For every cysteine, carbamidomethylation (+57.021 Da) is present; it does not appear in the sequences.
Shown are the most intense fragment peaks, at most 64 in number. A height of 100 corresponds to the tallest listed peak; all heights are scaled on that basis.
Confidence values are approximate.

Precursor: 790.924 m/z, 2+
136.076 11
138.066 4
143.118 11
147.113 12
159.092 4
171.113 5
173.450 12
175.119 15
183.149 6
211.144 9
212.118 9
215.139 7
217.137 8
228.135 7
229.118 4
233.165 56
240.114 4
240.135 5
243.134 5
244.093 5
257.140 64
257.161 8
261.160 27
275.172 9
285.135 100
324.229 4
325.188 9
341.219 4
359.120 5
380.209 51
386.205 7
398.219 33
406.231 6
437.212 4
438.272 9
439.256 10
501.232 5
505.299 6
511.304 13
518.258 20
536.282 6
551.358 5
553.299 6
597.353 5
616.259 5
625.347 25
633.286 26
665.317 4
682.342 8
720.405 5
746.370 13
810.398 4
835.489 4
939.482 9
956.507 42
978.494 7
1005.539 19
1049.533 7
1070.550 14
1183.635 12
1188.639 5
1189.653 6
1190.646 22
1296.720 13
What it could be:
  HFILNPLIDNEQK: 0.99
Chemical formula: C72H113N19O21; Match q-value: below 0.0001; Protein match: ATP synthase subunit delta (atpH, Q8RGD9); Position in protein: 46-58
Assignments:
y1: 147.113
int PL-CO: 183.149
int PL: 211.144
int LN: 228.135
int ID: 229.118
int FI-CO: 233.165
int NE: 244.093
a2: 257.140
y2-H2O: 257.161
int FI: 261.160
y2: 275.172
b2: 285.135
int PLI: 324.229
int LNP: 325.188
int ILN: 341.219
int DNE: 359.120
b3-H2O: 380.209
y3-H2O: 386.205
b3: 398.219
int ILNP: 438.272
int PLID: 439.256
y4-NH3: 501.232
b4: 511.304
y4: 518.258
int PLIDN: 553.299
a5: 597.353
y5-NH3: 616.259
b5: 625.347
y5: 633.286
int PLIDNE: 682.342
y6: 746.370
b7: 835.489
y8-NH3: 939.482
y8: 956.507
y9: 1070.550
y10: 1183.635
y11: 1296.720

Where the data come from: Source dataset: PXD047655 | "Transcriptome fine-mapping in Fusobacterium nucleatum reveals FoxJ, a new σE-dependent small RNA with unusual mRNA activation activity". Taxon: Fusobacterium nucleatum subsp. nucleatum ATCC 23726. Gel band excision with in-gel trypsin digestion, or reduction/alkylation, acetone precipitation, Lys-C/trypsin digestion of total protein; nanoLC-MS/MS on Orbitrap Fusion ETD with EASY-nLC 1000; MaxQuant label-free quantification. Sample conditions: strain: ATCC 23726; material: cells; genome: NZ_CP028109.1. Digestion enzyme: trypsin. The instrument in this experiment was Orbitrap Fusion; ions were fragmented by HCD.